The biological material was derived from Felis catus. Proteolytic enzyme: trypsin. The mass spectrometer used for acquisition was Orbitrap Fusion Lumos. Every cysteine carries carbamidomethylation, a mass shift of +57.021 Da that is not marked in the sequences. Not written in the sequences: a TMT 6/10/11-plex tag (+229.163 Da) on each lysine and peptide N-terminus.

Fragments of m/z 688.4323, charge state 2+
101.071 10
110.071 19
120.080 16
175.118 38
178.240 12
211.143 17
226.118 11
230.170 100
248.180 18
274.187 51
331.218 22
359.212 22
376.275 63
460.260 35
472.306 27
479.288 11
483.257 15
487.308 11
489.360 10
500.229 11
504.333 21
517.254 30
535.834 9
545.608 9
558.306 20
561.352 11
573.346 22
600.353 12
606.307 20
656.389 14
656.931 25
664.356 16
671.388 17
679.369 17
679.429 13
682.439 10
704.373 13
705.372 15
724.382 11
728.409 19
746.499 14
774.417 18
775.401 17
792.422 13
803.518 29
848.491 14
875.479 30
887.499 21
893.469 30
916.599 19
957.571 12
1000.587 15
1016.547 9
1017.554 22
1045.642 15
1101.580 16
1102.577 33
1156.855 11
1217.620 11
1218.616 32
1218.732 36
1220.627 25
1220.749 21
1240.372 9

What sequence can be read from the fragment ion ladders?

In neutral form, the 2+ precursor at m/z 688.4323 has a mass of 1374.850 Da.

Reading the y ions from the C-terminus, with water plus a proton (19.018) as the start:
y1 376.275: +357.257 = K(+229.16)
y2 489.360: +113.085 = L/I
y? 746.499: +257.139 = tentatively R + T, order unknown
y? 803.518: +57.019 = G
y? 916.599: +113.081 = L/I
y? 1045.642: +129.043 = E
The gap from the last y ion to the whole peptide (MH+) is 330.22, which corresponds to T with the terminal +229.16

The b series goes from the N-terminus, and its starting value is a proton (1.007):
b1 331.218: +330.211 = T with the terminal +229.16
b2 460.260: +129.042 = E
b3 573.346: +113.086 = L/I
b? 774.417: +201.071 = tentatively N + S, order unknown
b? 887.499: +113.082 = L/I
b? 1000.587: +113.088 = L/I
Spacing between the final b ion and MH+ minus water: 357.26 = K(+229.16)

Given the precursor mass, the b ion at 774.417 and the y ion at 746.499 break bonds that are 144.05 apart: tentatively G + S, order unknown

Reading, N- to C-terminus: TELG{144.05}LLK (unresolved stretches are given as masses). Leu and Ile weigh the same, so both are written L.

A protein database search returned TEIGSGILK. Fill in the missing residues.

144.05: SG, 144.053 by calculation
Peptide mass: 1374.849 Da (calculated).

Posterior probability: 99%
Labelled peaks:
- cleaved tag, 230.170
- b1, 331.218
- y1, 376.275
- b2, 460.260
- y2, 489.360
- b3, 573.346
- p-H2O(2+), 679.429
- y5, 746.499
- b6, 774.417
- y6, 803.518
- b7, 887.499
- y7, 916.599
- b8, 1000.587
- y8, 1045.642